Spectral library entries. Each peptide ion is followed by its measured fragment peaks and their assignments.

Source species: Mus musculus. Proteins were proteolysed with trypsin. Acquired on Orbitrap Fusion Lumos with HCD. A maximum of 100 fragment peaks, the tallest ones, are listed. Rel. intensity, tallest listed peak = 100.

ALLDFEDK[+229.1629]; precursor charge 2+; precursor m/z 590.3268
120.081 / 32 [imm. F]
136.076 / 33
157.133 / 86 [a2]
158.092 / 2
173.128 / 5
175.119 / 6
178.198 / 5
178.204 / 19
183.113 / 4
183.149 / 6
185.128 / 51 [b2]
185.135 / 2
197.129 / 4
199.181 / 8 [internal LL-CO]
201.123 / 9 [internal LD-CO]
215.139 / 3
220.097 / 4
226.119 / 4
227.175 / 3 [internal LL]
229.118 / 14 [internal LD]
230.170 / 49 [tag ion]
235.108 / 17 [internal DF-CO]
241.082 / 8
242.150 / 3
248.092 / 3
249.123 / 10 [internal FE-CO]
253.191 / 3
259.092 / 6
259.180 / 3
263.103 / 7 [internal DF]
265.118 / 18
277.119 / 6 [internal FE]
287.175 / 4
293.113 / 11
298.213 / 5 [b3]
300.155 / 2
303.177 / 4
330.130 / 16
330.270 / 3
334.140 / 4
342.202 / 5 [internal LLD]
371.192 / 2
376.186 / 3 [internal LDF]
376.276 / 100 [y1]
377.134 / 2
387.199 / 2
392.146 / 3 [internal DFE]
401.167 / 5
404.226 / 8
413.239 / 3 [b4]
414.242 / 3
423.159 / 3
447.313 / 8
458.281 / 6
471.167 / 3
475.344 / 6
489.359 / 2
491.303 / 62 [y2]
505.318 / 14
514.237 / 3
516.262 / 11
517.309 / 7
546.381 / 3
571.365 / 13
594.381 / 7
602.335 / 10 [y3-H2O]
604.387 / 6
615.329 / 5
618.233 / 3
618.402 / 9
620.345 / 56 [y3]
628.340 / 2
629.343 / 3
645.368 / 9
659.465 / 3
675.425 / 3
681.413 / 10
728.414 / 2
733.429 / 4
747.276 / 5
750.406 / 3
758.451 / 5
759.454 / 11
767.413 / 33 [y4]
768.416 / 56
780.483 / 3
796.475 / 3
828.538 / 4
864.430 / 4 [y5-H2O]
865.430 / 8
870.482 / 4
882.440 / 28 [y5]
883.442 / 75
887.494 / 6
888.496 / 20
925.516 / 3
995.523 / 6 [y6]
996.526 / 24
999.527 / 2
1017.539 / 5
How sure: confident, 99%

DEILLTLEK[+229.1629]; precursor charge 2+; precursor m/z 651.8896
120.081 / 2
136.076 / 2
175.119 / 1
178.202 / 4
181.061 / 2
187.144 / 4 [internal LT-CO]
197.128 / 2 [internal LT-H2O]
199.071 / 2
199.180 / 10 [internal IL-CO]
215.139 / 6 [internal LT]
217.082 / 22 [a2]
225.123 / 1 [internal EI-H2O]
227.175 / 9 [internal IL]
229.118 / 2
230.170 / 17 [tag ion]
243.134 / 4 [internal EI]
245.077 / 97 [b2]
310.213 / 5 [internal LLT-H2O]
312.155 / 4
313.139 / 4
328.114 / 1
328.223 / 3 [internal LLT]
330.166 / 8 [a3]
330.270 / 1
340.150 / 3 [b3-H2O]
342.202 / 2
346.125 / 2
356.218 / 1 [internal EIL]
358.161 / 60 [b3]
376.276 / 41 [y1]
384.213 / 1
407.766 / 1 [y5-H2O++]
423.297 / 1
425.240 / 1
426.223 / 2
441.198 / 5
443.250 / 3 [a4]
453.234 / 1 [b4-H2O]
459.209 / 3
464.308 / 1 [y6-H2O++]
471.245 / 13 [b4]
487.308 / 6 [y2-H2O]
505.318 / 63 [y2]
516.314 / 2
527.271 / 1
554.282 / 5
556.334 / 1
618.402 / 48 [y3]
629.398 / 2
667.366 / 2 [b6-H2O]
675.423 / 3
701.439 / 5 [y4-H2O]
718.447 / 1
719.450 / 100 [y4]
729.434 / 4
814.523 / 9 [y5-H2O]
832.534 / 52 [y5]
927.607 / 4 [y6-H2O]
945.617 / 18 [y6]
1058.702 / 1 [y7]
How sure: confident, 99%